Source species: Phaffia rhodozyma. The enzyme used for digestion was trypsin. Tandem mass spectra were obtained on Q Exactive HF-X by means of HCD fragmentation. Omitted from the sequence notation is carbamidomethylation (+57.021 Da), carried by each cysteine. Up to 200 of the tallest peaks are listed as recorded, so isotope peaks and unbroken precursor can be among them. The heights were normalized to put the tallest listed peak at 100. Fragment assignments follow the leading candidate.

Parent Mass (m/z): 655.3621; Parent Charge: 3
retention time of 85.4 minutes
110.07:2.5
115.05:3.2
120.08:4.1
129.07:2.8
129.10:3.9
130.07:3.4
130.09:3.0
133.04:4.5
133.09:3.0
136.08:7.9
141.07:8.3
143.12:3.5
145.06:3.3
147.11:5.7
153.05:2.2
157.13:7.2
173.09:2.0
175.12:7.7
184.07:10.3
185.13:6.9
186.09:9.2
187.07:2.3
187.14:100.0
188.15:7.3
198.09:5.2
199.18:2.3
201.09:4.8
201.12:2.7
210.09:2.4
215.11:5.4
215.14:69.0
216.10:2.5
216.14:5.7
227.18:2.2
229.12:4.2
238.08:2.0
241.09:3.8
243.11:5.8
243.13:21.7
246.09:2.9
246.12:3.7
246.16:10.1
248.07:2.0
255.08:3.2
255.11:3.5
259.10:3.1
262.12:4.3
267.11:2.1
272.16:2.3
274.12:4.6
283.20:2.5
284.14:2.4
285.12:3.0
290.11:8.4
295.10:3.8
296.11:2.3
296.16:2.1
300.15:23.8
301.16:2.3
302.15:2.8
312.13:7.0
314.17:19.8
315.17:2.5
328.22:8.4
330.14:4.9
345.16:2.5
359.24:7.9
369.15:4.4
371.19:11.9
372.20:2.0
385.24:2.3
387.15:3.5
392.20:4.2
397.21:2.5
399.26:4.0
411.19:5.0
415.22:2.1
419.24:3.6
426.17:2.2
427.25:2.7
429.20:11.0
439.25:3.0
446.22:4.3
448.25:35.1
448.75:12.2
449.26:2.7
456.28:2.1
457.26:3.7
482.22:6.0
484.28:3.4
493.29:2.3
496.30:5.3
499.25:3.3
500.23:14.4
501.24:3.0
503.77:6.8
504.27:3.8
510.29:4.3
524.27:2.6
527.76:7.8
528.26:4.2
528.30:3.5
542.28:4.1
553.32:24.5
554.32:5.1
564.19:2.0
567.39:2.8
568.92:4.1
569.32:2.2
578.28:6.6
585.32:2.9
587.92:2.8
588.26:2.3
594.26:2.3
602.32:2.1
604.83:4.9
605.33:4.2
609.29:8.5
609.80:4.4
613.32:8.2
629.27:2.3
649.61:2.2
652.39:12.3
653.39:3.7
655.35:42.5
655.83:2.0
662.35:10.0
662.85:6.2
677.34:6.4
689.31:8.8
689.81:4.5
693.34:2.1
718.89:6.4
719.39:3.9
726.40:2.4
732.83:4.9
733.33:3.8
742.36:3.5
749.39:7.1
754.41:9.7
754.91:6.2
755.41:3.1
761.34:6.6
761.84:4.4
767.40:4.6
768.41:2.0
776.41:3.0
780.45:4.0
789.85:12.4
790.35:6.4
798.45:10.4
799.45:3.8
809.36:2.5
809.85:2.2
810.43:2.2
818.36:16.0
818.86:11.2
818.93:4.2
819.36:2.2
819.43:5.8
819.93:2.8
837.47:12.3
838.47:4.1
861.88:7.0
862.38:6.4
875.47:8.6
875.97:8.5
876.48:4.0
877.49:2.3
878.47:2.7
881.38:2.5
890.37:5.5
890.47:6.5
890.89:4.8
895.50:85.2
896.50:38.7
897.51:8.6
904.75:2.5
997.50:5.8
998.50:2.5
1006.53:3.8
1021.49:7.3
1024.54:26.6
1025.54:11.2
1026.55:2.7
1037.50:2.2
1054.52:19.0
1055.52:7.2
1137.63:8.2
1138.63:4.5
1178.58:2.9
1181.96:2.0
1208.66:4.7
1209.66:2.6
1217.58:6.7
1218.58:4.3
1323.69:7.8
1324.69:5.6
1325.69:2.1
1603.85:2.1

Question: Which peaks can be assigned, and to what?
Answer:
147.11,y1 +K
446.22,y4 +PSD
602.32,y5 +R
798.45,y7 +PV
895.50,y8 +P
448.25,y8 2+
1024.54,y9 +E
1137.63,y10 +I
569.32,y10 2+
1208.66,y11 +A
604.83,y11 2+
1323.69,y12 +D
662.35,y12 2+
718.89,y13 2+ +I
754.41,y14 2+ +A
818.93,y15 2+ +E
875.47,y16 2+ +L
215.14,b2 +TL
328.22,b3 +L
457.26,b4 +E
528.30,b5 +A
129.10,y1-H2O
130.09,y1-NH3
429.20,y4-NH3
878.47,y8-NH3
1006.53,y9-H2O
503.77,y9-H2O 2+
439.25,b4-H2O
510.29,b5-H2O
187.14,a2
157.13,int. AI-CO
173.09,int. EA-CO
185.13,int. AI
187.07,int. DA
199.18,int. LL-CO
201.09,int. EA
201.12,int. ID-CO
227.18,int. LL
229.12,int. ID
243.13,int. LE
296.16,int. LEA-H2O
300.15,int. AID
314.17,int. LEA
371.19,int. AIDA
427.25,int. LLEA
188.15,a2 isotope
216.14,b2 isotope
301.16,int. AID isotope
315.17,int. LEA isotope
372.20,int. AIDA isotope
448.75,y8 2+ isotope
449.26,y8 2+ 2nd isotope
504.27,y9-H2O 2+ isotope
605.33,y11 2+ isotope
662.85,y12 2+ isotope
719.39,y13 2+ isotope
754.91,y14 2+ isotope
755.41,y14 2+ 2nd isotope
799.45,y7 isotope
819.43,y15 2+ isotope
819.93,y15 2+ 2nd isotope
875.97,y16 2+ isotope
876.48,y16 2+ 2nd isotope
896.50,y8 isotope
897.51,y8 2nd isotope
1025.54,y9 isotope
1026.55,y9 2nd isotope
1138.63,y10 isotope
1209.66,y11 isotope
1324.69,y12 isotope
1325.69,y12 2nd isotope

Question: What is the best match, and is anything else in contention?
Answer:
1) TLLEAIDAIEPPVRPSDK (0.99)

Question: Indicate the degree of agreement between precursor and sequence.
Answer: Calculation gives m/z 655.3615, hence an error of +0.9 ppm.

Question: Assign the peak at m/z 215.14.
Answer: Peak at m/z 215.14, assigned b2: the first 2 residues (TL), charge 1+.

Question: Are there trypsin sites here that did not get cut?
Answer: The peptide contains none.